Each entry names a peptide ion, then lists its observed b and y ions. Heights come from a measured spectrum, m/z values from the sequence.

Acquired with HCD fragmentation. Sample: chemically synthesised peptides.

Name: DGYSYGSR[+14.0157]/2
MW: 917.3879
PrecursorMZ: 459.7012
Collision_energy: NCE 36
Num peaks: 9
173.0557 11 b2
189.1346 27 y1
276.1666 4 y2
333.1881 44 y3
336.1190 2 b3
496.2514 48 y4
583.2834 100 y5
746.3468 10 y6
803.3682 7 y7

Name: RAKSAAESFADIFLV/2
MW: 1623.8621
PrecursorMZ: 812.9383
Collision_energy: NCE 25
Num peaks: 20
228.1455 2 b2
231.1703 11 y2
356.2405 1 b3
378.2387 6 y3
474.7485 3 b9(2+)
491.3228 3 y4
510.2671 2 b10(2+)
514.3096 2 b5
567.7805 48 b11(2+)
585.3467 3 b6
624.3226 70 b12(2+)
697.8568 100 b13(2+)
714.3893 10 b7
754.3988 62 b14(2+)
801.4213 4 b8
948.4897 4 b9
1019.5269 5 b10
1134.5538 13 b11
1247.6378 17 b12
1394.7063 10 b13

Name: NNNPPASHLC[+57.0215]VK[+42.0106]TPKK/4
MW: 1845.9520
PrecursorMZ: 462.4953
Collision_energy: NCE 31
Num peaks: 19
147.1128 24 y1
229.0931 30 b2
275.2078 2 y2
343.1360 3 b3
372.2605 16 y3
451.7600 4 y7(2+)
469.9308 31 y12(3+)
473.3082 14 y4
502.2817 57 y13(3+)
508.3021 5 y8(2+)
576.8315 4 y9(2+)
620.3475 13 y10(2+)
643.4138 10 y5
655.8661 14 y11(2+)
704.3925 100 y12(2+)
742.4822 10 y6
752.9189 10 y13(2+)
902.5128 18 y7
1015.5969 3 y8

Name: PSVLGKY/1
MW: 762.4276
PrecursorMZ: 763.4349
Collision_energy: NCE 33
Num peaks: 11
182.0812 2 y1
185.0921 37 b2
284.1605 100 b3
310.1761 22 y2
367.1976 36 y3
397.2445 26 b4
454.2660 6 b5
480.2816 32 y4
579.3501 6 y5
582.3610 25 b6
666.3821 6 y6

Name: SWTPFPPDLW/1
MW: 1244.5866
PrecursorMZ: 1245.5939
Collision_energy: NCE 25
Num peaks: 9
375.1663 2 b3
619.2875 2 b5
627.3137 100 y5
716.3402 3 b6
774.3821 2 y6
871.4349 32 y7
928.4199 2 b8
972.4825 14 y8
1041.5040 11 b9

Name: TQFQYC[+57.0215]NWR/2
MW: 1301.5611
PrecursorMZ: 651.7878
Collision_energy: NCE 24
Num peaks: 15
175.1190 5 y1
230.1135 80 b2
361.1983 5 y2
377.1819 14 b3
463.7005 1 y6(2+)
475.2412 7 y3
505.2405 7 b4
537.2347 15 y7(2+)
601.2640 4 y8(2+)
635.2719 24 y4
668.3038 4 b5
798.3351 44 y5
828.3345 1 b6
926.3937 37 y6
1073.4622 100 y7

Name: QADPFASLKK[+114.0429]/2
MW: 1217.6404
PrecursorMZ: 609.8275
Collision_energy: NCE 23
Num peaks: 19
200.1030 27 b2
261.1557 24 y1
315.1299 43 b3
389.2507 14 y2
452.7662 60 y7(2+)
502.3347 12 y3
510.2797 20 y8(2+)
545.7982 2 y9(2+)
559.2511 3 b5
589.3668 51 y4
630.2882 9 b6
660.4039 36 y5
717.3203 3 b7
807.4723 10 y6
830.4043 3 b8
904.5251 100 y7
958.4993 4 b9
1019.5520 35 y8
1090.5891 6 y9

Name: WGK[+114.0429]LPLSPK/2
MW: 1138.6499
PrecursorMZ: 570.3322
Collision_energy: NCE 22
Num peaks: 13
147.1128 14 y1
244.1080 5 b2
244.1656 48 y2
331.1976 25 y3
448.7818 38 y7(2+)
477.2926 13 y8(2+)
486.2459 50 b3
541.3344 100 y5
599.3300 58 b4
654.4185 82 y6
809.4669 14 b6
896.4988 41 b7
953.5778 37 y8

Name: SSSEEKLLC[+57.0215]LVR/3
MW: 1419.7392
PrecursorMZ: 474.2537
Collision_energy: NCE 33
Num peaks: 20
175.0713 39 b2
175.1190 27 y1
274.1547 5 y4(2+)
274.1874 19 y2
330.6967 2 y5(2+)
387.2714 32 y3
451.2862 25 y7(2+)
515.8075 25 y8(2+)
520.1885 2 b5
547.3021 95 y4
580.3288 12 y9(2+)
623.8448 71 y10(2+)
648.2835 2 b6
660.3862 100 y5
667.3608 21 y11(2+)
761.3676 9 b7
773.4702 100 y6
901.5652 26 y7
1030.6078 17 y8
1159.6504 2 y9

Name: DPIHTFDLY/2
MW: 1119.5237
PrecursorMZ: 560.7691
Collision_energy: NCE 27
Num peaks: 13
182.0812 100 y1
213.0870 1 b2
295.1652 13 y2
356.1767 2 b6(2+)
413.6901 14 b7(2+)
463.2299 6 b4
470.2322 14 b8(2+)
564.2776 6 b5
711.3461 12 b6
795.3672 1 y6
826.3730 72 b7
908.4512 1 y7
939.4570 79 b8